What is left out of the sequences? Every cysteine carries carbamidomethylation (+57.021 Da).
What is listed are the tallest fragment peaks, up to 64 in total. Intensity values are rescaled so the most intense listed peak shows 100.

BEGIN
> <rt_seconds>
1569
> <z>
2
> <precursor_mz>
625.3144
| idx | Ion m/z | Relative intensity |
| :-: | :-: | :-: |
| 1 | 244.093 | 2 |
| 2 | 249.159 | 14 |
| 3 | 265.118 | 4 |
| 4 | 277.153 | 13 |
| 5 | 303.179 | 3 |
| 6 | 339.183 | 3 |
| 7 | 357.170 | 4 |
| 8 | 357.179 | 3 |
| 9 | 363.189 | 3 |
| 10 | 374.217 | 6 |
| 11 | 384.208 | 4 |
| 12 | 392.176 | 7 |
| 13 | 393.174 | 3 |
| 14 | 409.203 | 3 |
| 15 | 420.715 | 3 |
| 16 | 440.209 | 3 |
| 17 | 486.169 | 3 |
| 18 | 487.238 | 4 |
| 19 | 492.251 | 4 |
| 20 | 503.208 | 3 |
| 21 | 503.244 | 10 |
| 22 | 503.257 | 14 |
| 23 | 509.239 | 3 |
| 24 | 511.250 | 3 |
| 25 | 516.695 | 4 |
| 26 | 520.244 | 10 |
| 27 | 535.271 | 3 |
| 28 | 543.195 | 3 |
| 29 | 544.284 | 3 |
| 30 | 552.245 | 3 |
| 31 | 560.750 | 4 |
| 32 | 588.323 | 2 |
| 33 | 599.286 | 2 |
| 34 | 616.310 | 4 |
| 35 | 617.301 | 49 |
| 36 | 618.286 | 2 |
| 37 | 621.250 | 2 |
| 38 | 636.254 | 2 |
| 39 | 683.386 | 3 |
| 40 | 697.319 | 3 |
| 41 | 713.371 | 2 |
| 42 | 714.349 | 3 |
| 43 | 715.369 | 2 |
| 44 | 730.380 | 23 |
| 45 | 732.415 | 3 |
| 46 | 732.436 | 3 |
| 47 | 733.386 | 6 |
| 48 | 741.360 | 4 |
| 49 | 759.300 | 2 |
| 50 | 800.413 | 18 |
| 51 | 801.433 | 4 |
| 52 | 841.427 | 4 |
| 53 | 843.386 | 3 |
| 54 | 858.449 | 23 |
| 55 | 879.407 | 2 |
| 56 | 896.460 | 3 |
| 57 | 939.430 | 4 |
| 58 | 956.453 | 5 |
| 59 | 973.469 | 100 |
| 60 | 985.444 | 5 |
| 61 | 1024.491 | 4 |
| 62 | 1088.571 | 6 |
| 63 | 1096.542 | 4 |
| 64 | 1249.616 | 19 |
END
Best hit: YIDQLNEAQR, probability 0.99
Modified residues: none; Monoisotopic mass: 1248.6099 Da; Precursor mass error: +3.5 ppm; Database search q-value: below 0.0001
Labelled peaks: 973.469 is y8, 617.301 is y5, 858.449 is y7, 730.380 is y6, 1249.616 is precursor, 503.257 is y4, 249.159 is a2, 277.153 is b2, 520.244 is b4, 392.176 is b3, 374.217 is y3, 956.453 is y8-NH3, 841.427 is y7-NH3, 616.310 is precursor-H2O++, 487.238 is y8++, 420.715 is y7-H2O++, 357.179 is y6-NH3++, 535.271 is y9-NH3++, 503.208 is b4-NH3, 303.179 is y2, 244.093 is int. DQ, 713.371 is y6-NH3, 599.286 is y5-H2O

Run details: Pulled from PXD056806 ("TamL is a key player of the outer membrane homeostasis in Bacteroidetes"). Organism of origin: Flavobacterium johnsoniae. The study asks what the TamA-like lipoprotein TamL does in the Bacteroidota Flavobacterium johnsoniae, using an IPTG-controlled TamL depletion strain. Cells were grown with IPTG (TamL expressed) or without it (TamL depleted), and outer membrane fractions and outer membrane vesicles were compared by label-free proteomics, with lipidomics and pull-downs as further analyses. Conditions of this sample: medium: CYE medium. The enzyme used for digestion was trypsin. Run on timsTOF Pro.